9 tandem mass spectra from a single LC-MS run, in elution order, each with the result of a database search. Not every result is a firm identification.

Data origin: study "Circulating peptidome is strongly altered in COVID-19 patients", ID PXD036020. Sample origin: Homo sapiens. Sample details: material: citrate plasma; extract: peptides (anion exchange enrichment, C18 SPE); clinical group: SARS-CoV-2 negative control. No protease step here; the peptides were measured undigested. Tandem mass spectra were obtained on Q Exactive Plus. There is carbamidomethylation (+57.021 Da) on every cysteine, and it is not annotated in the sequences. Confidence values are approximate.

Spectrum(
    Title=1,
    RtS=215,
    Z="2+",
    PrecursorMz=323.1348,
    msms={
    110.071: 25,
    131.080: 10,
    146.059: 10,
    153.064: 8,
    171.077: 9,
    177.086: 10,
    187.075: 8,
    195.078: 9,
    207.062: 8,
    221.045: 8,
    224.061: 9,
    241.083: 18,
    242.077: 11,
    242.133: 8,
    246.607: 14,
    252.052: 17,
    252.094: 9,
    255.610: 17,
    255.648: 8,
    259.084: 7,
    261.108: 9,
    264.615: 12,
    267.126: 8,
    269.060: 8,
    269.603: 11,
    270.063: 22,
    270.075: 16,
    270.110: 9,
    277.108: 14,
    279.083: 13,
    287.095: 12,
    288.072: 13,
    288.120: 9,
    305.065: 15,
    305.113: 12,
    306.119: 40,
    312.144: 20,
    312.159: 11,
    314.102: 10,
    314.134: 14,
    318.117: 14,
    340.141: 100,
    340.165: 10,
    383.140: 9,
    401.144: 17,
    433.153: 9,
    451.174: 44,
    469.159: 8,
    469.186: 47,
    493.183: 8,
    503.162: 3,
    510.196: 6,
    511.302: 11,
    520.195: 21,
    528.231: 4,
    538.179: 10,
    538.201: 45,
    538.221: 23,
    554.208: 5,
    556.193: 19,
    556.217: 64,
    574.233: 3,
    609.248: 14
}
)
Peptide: no reliable match

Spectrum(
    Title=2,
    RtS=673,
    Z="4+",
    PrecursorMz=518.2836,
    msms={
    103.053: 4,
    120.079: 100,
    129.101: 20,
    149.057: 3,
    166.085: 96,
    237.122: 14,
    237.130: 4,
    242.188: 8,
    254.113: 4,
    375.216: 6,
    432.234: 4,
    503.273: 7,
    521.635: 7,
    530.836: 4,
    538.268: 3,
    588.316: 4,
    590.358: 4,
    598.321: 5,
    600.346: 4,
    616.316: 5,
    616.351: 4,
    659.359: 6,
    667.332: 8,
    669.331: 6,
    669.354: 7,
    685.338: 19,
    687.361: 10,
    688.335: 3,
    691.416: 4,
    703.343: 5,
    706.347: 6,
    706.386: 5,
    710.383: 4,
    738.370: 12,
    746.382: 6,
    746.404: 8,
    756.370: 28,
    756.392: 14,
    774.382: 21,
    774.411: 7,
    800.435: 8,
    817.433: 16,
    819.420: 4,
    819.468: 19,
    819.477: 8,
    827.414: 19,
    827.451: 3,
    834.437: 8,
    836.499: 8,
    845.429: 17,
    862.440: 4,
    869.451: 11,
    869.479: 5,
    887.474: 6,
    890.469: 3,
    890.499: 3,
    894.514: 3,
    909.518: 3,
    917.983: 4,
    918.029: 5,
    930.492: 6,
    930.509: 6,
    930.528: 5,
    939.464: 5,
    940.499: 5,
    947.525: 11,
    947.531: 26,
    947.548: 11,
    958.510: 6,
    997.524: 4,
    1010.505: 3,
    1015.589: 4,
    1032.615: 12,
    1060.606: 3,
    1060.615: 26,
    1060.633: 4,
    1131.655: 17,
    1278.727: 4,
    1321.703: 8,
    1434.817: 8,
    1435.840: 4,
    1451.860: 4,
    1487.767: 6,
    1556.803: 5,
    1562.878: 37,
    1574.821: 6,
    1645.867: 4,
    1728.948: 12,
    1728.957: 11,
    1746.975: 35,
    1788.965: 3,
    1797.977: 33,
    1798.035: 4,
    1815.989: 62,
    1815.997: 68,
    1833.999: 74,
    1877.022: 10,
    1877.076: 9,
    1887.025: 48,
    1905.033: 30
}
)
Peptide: IKKGYTQQLAFRQPSSAF (99%)
Explained peaks:
mz,ion
166.085,y1
237.122,y2
939.464,y8
1010.505,y9
242.188,b2
590.358,b5
691.416,b6
819.468,b7
947.531,b8
1060.615,b9
1131.655,b10
1278.727,b11
1434.817,b12
1562.878,b13
521.635,b13^3
1746.975,b15
1833.999,b16
1905.033,b17
774.382,y7-H2O
930.509,b8-NH3
1728.957,b15-H2O
1815.989,b16-H2O
1887.025,b17-H2O
1032.615,a9
375.216,int(AFR)
432.234,int(FRQ)
503.273,int(AFRQ)
120.079,Imm-F

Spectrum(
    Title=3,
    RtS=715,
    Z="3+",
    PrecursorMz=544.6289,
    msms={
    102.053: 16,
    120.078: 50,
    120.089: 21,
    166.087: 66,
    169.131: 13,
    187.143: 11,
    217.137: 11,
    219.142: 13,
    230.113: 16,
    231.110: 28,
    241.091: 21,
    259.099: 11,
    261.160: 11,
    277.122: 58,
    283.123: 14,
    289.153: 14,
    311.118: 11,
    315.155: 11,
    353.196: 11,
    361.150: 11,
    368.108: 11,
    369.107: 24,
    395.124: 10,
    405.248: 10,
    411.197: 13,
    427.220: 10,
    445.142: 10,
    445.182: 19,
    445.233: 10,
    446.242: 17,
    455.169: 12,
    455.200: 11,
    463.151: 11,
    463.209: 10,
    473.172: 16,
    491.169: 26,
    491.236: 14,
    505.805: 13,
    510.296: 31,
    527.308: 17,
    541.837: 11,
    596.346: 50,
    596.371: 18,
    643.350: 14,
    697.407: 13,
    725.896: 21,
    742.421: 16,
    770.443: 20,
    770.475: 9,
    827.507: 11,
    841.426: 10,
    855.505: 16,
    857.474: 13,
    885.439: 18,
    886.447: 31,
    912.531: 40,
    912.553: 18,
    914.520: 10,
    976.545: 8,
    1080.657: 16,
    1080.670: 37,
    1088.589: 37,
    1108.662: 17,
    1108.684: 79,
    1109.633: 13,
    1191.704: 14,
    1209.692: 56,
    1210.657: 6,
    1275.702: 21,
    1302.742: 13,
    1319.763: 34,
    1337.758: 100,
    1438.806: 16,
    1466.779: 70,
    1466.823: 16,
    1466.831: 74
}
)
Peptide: SKLREQLGPVTQEF (99%)
Explained peaks:
mz,ion
166.087,y1
742.421,b6
855.505,b7
912.531,b8
1108.662,b10
1209.692,b11
1337.758,b12
1466.779,b13
277.122,y2-H2O
596.346,b5-H2O
1191.704,b11-H2O
1319.763,b12-H2O
827.507,a7
1080.657,a10
1438.806,a13
120.078,Imm-F

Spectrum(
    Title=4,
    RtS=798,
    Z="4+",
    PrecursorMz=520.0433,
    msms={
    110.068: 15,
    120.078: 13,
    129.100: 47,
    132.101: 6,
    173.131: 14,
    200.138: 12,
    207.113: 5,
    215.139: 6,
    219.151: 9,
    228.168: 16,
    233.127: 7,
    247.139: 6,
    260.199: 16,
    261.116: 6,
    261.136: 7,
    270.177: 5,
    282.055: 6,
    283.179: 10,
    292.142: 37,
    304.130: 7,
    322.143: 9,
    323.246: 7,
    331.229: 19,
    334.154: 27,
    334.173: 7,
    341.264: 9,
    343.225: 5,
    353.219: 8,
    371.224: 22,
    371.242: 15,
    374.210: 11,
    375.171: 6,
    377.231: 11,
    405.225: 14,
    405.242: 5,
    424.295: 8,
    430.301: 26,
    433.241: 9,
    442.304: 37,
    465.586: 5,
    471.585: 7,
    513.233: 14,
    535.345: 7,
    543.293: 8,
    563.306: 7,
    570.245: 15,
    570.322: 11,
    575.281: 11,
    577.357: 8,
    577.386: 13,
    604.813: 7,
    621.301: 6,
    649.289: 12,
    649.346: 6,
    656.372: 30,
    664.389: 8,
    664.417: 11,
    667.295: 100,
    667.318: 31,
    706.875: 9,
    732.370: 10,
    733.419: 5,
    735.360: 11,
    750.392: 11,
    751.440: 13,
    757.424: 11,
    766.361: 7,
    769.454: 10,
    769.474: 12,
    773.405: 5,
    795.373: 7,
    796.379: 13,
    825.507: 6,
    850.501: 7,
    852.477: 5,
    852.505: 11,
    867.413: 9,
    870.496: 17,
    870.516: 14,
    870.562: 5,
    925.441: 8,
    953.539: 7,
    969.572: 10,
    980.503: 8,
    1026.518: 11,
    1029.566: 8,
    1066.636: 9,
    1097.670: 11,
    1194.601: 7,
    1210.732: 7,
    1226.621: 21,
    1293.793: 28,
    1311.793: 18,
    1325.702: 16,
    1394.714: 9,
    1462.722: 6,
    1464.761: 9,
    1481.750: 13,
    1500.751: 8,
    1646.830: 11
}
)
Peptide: VKITPGKPYILTVPGHLDE (99%)
Explained peaks:
mz,ion
513.233,y4
570.245,y5
667.295,y6
334.154,y6^2
766.361,y7
867.413,y8
980.503,y9
228.168,b2
442.304,b4
270.177,b5^2
1097.670,b10
1210.732,b11
1311.793,b12
649.289,y6-H2O
1464.761,y13-NH3
323.246,b3-H2O
424.295,b4-H2O
1293.793,b12-H2O
656.372,int(PGKPYI)
110.068,Imm-H

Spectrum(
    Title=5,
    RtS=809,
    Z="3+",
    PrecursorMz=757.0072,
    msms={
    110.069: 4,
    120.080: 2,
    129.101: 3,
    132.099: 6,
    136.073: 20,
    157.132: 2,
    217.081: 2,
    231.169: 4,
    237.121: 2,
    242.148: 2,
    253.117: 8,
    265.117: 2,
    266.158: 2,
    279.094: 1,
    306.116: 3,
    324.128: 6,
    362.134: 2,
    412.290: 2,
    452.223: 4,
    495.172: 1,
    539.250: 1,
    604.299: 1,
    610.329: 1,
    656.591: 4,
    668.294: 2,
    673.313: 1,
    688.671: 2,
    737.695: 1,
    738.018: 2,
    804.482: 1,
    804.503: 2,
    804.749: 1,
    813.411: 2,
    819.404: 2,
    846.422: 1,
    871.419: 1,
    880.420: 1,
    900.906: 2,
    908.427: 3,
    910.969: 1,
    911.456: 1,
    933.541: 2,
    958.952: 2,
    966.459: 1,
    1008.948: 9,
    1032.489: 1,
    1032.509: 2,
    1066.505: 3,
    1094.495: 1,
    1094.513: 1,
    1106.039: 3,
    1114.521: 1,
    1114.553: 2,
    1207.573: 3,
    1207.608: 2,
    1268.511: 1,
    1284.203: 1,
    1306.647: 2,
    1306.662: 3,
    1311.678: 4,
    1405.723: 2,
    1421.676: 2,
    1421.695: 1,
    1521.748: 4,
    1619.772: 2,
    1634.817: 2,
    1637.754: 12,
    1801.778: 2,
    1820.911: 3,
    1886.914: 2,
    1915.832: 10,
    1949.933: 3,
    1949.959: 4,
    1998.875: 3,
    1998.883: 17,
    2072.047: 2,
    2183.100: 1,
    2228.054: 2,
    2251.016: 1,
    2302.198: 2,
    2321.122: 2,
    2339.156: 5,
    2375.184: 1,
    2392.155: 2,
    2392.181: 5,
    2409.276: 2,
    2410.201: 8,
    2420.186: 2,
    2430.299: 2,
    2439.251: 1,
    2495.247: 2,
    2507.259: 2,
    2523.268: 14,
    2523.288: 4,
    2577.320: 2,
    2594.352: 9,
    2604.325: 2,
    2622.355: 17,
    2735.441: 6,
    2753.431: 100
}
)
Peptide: LQKGNDDHWIVDTDYDTYA (99%)
Explained peaks:
mz,ion
253.117,y2
242.148,b2
908.427,b8
1094.495,b9
1207.573,b10
604.299,b10^2
1306.647,b11
1421.676,b12
1637.754,b14
900.906,b15^2
1915.832,b16
1008.948,b17^2
1998.883,b17-H2O
880.420,a8
1066.505,a9
495.172,int(DTDY)
110.069,Imm-H
136.073,Imm-Y

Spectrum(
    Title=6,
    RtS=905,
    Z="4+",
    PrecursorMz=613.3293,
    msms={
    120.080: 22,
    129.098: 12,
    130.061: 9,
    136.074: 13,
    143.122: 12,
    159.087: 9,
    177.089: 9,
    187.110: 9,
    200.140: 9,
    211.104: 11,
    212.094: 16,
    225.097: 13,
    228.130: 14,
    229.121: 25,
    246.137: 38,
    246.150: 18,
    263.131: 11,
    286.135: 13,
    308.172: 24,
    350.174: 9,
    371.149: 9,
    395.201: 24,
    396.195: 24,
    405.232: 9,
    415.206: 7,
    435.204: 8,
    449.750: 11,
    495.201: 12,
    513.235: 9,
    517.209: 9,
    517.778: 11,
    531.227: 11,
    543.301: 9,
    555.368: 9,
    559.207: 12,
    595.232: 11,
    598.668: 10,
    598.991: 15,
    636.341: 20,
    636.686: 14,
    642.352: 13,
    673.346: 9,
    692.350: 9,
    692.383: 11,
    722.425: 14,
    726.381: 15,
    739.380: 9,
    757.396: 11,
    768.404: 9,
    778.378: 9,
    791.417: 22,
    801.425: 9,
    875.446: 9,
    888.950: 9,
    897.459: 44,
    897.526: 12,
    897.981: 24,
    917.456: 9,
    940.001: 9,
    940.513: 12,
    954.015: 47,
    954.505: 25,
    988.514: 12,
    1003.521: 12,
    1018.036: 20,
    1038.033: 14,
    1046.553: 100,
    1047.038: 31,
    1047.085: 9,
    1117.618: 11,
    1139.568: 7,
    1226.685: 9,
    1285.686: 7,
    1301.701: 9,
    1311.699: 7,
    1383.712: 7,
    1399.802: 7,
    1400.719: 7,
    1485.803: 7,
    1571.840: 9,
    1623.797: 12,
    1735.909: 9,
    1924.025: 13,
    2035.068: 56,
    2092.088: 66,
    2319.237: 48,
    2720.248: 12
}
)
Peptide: VAHSPWLKDSLSRTTNIQGINL (90%)
Explained peaks:
mz,ion
308.172,b3
395.201,b4
791.417,b7
517.778,b9^2
897.459,b16^2
954.015,b17^2
636.341,b17^3
2035.068,b18
1018.036,b18^2
2092.088,b19
1046.553,b19^2
2319.237,b21
229.121,y2-NH3
757.396,y14-H2O^2
888.950,b16-NH3^2
1038.033,b19-NH3^2

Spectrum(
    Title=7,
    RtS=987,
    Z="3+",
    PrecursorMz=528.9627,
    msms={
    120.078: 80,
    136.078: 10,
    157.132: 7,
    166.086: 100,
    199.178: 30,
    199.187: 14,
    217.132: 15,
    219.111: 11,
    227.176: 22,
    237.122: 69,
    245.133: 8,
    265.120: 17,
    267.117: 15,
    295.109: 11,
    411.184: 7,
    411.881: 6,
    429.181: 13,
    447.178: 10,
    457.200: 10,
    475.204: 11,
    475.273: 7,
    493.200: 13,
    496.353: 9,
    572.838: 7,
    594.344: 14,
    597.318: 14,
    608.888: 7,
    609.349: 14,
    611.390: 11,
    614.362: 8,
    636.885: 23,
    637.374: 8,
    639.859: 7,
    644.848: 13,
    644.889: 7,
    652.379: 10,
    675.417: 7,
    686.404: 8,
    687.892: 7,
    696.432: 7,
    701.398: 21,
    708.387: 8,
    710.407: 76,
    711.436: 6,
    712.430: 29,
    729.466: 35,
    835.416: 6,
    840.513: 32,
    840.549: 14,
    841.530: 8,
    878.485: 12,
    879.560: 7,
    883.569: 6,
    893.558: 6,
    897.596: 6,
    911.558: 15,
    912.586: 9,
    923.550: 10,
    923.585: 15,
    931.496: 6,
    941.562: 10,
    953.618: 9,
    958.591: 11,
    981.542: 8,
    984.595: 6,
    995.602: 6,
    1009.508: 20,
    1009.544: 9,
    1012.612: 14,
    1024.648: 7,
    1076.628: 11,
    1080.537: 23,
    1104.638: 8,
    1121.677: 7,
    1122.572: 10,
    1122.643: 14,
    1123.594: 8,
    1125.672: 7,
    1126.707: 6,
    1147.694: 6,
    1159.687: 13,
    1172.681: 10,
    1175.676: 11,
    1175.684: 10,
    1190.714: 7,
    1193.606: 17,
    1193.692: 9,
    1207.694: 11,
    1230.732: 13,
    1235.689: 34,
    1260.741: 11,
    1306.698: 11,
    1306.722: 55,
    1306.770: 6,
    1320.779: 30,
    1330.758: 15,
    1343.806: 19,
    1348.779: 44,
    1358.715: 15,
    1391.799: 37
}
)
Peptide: LILRDTKTYMLAF (99%)
Explained peaks:
mz,ion
166.086,y1
237.122,y2
1358.715,y11
227.176,b2
496.353,b4
611.390,b5
712.430,b6
840.513,b7
941.562,b8
1104.638,b9
1235.689,b10
1348.779,b11
710.407,b12^2
219.111,y2-H2O
923.550,b8-H2O
609.349,b10-H2O^2
1330.758,b11-H2O
701.398,b12-H2O^2
199.178,a2
1207.694,a10
245.133,int(ML)
265.120,int(TY)
267.117,int(YM-CO)
295.109,int(YM)
120.078,Imm-F
136.078,Imm-Y

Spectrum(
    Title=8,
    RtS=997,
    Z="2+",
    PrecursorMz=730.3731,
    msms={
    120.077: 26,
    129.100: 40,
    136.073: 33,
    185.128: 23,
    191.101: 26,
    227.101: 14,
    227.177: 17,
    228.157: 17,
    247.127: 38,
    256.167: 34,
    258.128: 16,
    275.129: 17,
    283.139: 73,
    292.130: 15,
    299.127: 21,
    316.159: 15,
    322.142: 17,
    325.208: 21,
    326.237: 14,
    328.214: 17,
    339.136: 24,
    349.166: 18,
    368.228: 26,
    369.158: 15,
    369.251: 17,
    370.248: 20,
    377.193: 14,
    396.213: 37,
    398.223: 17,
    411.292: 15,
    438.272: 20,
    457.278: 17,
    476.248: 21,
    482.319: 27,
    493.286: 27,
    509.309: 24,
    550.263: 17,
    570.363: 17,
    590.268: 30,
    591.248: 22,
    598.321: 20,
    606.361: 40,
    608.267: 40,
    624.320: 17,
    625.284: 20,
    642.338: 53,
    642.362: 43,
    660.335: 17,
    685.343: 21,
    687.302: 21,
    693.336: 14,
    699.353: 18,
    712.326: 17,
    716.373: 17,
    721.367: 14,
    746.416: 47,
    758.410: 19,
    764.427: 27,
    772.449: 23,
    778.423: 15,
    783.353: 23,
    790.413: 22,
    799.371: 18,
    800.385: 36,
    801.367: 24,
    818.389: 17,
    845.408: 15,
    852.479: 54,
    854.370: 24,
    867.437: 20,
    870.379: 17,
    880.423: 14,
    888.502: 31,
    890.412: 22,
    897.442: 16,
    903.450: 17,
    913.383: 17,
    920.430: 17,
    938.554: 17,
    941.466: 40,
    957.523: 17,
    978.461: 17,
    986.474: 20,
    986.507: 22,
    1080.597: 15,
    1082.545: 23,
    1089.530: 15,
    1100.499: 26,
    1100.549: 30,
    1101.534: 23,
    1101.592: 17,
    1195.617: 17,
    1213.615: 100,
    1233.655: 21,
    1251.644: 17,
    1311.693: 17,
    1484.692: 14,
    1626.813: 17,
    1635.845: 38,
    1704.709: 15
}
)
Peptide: SAYQGTPLPANILD (90%)
Explained peaks:
mz,ion
247.127,y2
642.338,y6
852.479,y8
322.142,b3
608.267,b6
818.389,b8
986.507,b10
1100.549,b11
1213.615,b12
590.268,b6-H2O
591.248,b6-NH3
687.302,b7-H2O
800.385,b8-H2O
801.367,b8-NH3
897.442,b9-H2O
1082.545,b11-H2O
1195.617,b12-H2O
721.367,precursor-H2O^2
283.139,int(PAN)
509.309,int(PANIL)
606.361,int(PLPANI)
136.073,Imm-Y

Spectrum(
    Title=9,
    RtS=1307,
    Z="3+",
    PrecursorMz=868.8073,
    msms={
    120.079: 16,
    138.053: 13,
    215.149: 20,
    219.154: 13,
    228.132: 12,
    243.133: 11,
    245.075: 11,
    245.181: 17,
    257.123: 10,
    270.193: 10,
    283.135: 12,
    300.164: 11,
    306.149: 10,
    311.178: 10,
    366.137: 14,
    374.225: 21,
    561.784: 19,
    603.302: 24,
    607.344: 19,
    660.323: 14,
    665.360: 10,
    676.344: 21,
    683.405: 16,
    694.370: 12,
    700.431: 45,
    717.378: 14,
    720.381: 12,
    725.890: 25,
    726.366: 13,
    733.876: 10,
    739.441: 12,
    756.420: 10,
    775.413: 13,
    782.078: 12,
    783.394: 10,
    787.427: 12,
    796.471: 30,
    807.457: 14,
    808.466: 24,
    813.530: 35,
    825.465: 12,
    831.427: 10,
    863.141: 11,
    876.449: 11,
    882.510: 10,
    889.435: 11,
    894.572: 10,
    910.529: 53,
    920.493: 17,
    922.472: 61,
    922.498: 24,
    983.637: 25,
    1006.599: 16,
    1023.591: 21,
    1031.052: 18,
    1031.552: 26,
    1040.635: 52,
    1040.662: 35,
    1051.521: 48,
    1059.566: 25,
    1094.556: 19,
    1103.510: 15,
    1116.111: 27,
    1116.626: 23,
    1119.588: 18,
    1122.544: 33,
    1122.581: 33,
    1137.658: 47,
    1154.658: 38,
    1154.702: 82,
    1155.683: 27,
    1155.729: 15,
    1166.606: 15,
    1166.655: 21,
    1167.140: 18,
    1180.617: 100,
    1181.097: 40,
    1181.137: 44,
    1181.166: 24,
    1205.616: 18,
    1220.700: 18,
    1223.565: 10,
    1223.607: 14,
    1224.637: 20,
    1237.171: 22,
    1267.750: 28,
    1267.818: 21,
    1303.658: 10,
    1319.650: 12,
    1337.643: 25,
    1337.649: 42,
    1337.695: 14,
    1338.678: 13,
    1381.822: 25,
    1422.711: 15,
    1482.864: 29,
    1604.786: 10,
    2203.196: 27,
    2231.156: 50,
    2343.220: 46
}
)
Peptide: FVRGFSLDEATNLNGGLLRGIEIL (99%)
Explained peaks:
mz,ion
374.225,y3
700.431,y6
813.530,y7
983.637,y9
1040.635,y10
1154.702,y11
1267.750,y12
1381.822,y13
1482.864,y14
607.344,b5
694.370,b6
807.457,b7
922.472,b8
1051.521,b9
1122.544,b10
561.784,b10^2
1223.607,b11
1337.649,b12
1031.052,b19^2
1059.566,b20^2
2231.156,b21
1116.111,b21^2
1180.617,b22^2
1237.171,b23^2
683.405,y6-NH3
1137.658,y11-NH3
676.344,b6-H2O
1205.616,b11-H2O
603.302,b11-H2O^2
1319.650,b12-H2O
660.323,b12-H2O^2
1604.786,b15-NH3
2343.220,b22-NH3
2203.196,a21
863.141,precursor-NH3^3
228.132,int(NL)
243.133,int(IE)
245.075,int(DE)
270.193,int(LR)
120.079,Imm-F
1031.552,b19^2 isotope